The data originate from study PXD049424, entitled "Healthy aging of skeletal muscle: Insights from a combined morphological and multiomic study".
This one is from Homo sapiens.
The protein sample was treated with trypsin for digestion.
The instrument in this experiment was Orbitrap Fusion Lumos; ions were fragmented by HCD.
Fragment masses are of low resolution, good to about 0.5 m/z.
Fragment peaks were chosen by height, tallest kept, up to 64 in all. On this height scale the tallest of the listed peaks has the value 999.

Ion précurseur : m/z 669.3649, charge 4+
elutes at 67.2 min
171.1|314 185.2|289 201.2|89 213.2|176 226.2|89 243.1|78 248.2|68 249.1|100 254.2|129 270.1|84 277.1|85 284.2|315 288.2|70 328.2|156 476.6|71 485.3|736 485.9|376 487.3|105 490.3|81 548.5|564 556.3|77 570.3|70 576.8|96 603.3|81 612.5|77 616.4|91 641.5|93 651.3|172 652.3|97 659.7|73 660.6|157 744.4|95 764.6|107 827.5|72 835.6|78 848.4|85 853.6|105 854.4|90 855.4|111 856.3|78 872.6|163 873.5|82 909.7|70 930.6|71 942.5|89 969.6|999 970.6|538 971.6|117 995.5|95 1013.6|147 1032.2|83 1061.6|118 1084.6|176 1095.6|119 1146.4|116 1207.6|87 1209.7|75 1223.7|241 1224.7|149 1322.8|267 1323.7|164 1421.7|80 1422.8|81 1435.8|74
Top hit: AVLVDLSGTLHIEDAAVPGAQEALKR at M+1 (30%)
Precursor neutral mass: 2673.430 Da (M+1 peak)
Interpreted peaks: y4 (487.3) | y5 (616.4) | y6 (744.4) | y8 (872.6) | y11^2+ (570.3) | y14^3+ (485.9) | y17^2+ (909.7) | y19^3+ (659.7) | y20^2+ (1032.2) | y22^2+ (1146.4) | y22^3+ (764.6) | b2 (171.1) | b3 (284.2) | a14 (1435.8) | y9^2+ or b10^2+ (485.3) | y9 or b10 (969.6) | y8 13C (873.5)